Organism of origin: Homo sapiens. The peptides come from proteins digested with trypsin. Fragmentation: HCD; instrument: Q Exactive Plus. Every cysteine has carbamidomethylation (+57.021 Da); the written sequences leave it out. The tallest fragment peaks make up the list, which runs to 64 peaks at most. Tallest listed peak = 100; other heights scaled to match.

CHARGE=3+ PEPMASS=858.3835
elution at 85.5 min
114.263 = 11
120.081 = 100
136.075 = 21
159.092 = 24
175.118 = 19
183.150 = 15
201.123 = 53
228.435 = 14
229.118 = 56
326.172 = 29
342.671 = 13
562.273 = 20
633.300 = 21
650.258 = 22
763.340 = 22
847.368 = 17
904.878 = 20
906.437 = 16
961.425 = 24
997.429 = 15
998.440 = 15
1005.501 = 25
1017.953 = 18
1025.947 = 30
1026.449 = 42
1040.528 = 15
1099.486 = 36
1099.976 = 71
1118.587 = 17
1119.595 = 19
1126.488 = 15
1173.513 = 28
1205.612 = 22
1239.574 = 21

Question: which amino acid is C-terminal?
Arginine (R).

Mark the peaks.
m/z 120.081: imm(F)
m/z 229.118: b2
m/z 201.123: a2
m/z 1026.449: y17^2+ isotope
m/z 1099.486: y18^2+
m/z 1025.947: y17^2+
m/z 961.425: y16^2+
m/z 763.340: y6
m/z 650.258: y5
m/z 1239.574: y10
m/z 904.878: y15^2+
m/z 175.118: y1
m/z 847.368: y14^2+
m/z 998.440: y8 isotope
m/z 997.429: y8
m/z 1126.488: y9

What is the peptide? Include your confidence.
DLFFELDAMDHLESFIAECDR 0.99